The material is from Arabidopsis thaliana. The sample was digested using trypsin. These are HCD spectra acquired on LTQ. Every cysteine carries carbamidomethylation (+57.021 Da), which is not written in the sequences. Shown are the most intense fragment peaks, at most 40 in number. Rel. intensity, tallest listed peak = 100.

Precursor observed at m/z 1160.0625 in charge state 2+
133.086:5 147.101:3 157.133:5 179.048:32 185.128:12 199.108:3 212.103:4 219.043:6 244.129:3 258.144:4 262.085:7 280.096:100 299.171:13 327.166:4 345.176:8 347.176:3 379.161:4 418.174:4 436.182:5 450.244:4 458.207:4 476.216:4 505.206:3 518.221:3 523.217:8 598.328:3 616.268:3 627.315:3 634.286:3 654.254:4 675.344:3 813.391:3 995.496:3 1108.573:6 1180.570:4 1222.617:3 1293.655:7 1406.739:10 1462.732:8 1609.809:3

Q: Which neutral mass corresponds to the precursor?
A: A neutral mass of 2318.110 Da follows from (m/z − 1.00728) × 2.

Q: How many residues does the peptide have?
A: 22 residues.

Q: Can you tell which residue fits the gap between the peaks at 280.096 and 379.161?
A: gap=99.065; residue=valine (V); residue mass=99.068

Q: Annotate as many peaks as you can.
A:
179.05	y1 +C
280.10	y2 +T
379.16	y3 +V
436.18	y4 +G
523.22	y5 +S
654.25	y6 +M
185.13	b2 +LA
299.17	b3 +N
1180.57	b11
1293.66	b12 +L
1406.74	b13 +I
262.09	y2-18
418.17	y4-18
505.21	y5-18
627.32	b6-17
157.13	a2
199.11	PT internal
212.10	NP internal
244.13	SGV internal
258.14	GVT internal
345.18	SGVT internal
518.22	PTFGD internal

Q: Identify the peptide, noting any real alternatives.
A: LANPTFGDLNHLISATMSGVTC - confident, 99%